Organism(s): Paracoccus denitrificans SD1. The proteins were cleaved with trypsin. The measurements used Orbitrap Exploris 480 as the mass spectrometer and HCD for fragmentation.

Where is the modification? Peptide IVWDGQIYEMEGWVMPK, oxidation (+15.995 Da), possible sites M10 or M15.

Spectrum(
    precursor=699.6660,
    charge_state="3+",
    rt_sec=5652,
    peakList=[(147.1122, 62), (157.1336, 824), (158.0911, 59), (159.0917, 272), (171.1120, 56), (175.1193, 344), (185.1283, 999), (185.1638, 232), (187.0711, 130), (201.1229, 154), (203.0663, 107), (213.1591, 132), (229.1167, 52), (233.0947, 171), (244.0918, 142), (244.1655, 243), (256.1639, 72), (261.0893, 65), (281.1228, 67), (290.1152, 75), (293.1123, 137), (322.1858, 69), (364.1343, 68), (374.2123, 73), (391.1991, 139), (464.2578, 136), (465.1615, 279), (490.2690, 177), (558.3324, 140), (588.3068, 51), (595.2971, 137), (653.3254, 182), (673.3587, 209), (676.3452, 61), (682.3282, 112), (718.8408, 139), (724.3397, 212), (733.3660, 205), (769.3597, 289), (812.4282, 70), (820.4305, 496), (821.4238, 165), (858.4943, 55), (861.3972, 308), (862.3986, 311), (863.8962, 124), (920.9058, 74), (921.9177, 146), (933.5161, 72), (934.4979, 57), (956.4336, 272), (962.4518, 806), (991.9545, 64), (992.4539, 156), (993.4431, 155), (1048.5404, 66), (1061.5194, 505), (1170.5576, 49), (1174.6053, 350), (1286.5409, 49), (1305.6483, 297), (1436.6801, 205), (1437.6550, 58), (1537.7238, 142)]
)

Compatible with y4 at 490.2690, y6 at 733.3660 and y7 at 862.3986: M15. Not compatible: M10. Answer: M15 (IVWDGQIYEMEGWVM[Oxidation]PK).

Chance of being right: 99%
Marked peaks:
147.11 → y1
159.09 → imm W
185.16 → a2
213.16 → b2
244.17 → y2
391.20 → y3
490.27 → y4
676.35 → y5
733.37 → y6
812.43 → b7
862.40 → y7
992.45 → y16 2+
993.44 → y8
Likely also present: LAADGMTMMLVTHEMAFAR, 3+, precursor 699.33. Ions: y1 175.12, b2 185.13, b3 256.16, y4 464.26, y5 595.30, y6 724.34, y7 861.40, y8 962.45, y9 1061.52, y10 1174.61, y12 1436.68, y13 1537.72